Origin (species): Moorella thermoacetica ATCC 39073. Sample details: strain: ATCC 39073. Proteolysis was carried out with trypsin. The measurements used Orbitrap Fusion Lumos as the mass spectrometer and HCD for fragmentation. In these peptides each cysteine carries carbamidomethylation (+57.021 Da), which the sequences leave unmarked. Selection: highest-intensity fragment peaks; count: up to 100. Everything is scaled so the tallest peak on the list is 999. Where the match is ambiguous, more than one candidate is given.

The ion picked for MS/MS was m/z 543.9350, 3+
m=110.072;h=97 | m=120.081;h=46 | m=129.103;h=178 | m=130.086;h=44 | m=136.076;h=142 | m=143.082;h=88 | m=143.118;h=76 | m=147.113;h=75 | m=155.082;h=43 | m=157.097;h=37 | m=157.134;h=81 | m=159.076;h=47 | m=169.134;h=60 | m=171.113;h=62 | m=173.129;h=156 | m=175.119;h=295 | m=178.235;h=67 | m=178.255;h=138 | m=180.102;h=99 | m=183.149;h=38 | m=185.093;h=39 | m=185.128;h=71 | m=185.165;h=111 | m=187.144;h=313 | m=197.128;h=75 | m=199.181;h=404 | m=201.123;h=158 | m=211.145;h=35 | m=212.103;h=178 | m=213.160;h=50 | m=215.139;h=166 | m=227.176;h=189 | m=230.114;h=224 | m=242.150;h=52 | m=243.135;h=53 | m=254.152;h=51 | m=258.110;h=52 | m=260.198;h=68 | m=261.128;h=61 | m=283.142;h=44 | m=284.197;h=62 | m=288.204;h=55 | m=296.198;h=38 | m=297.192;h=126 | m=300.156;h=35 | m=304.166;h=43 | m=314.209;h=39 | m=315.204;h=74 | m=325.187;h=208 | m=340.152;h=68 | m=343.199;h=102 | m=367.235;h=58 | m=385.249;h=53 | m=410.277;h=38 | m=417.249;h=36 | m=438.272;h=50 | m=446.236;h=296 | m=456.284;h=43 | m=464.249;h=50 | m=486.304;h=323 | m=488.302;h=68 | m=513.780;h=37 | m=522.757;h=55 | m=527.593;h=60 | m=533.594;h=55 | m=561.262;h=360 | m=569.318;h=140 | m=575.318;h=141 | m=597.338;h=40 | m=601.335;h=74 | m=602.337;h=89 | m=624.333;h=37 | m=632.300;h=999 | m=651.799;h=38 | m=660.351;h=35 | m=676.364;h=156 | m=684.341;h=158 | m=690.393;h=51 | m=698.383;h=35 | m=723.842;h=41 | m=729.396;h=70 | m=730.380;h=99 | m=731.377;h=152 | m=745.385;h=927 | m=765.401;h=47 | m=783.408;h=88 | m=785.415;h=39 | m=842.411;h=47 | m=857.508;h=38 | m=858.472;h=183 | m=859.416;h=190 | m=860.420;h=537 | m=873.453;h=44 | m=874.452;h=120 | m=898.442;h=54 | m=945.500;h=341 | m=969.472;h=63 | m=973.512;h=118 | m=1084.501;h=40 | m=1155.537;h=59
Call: TILM[Oxidation]ADADVDGSHIR - 90%
Formula: C67H112N20O25S
Theoretical neutral mass: 1628.7828 Da
Matched intensity: 14%
Cleavages seen: 11 of 14
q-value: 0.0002
Fragment matches: 175.119 y1; 288.204 y2; 569.318 y5; 684.341 y6; 783.408 y7; 898.442 y8; 969.472 y9; 1084.501 y10; 1155.537 y11; 651.799 y12++; 215.139 b2; 765.401 y7-H2O; 197.128 b2-H2O; 187.144 a2; 110.072 immonium H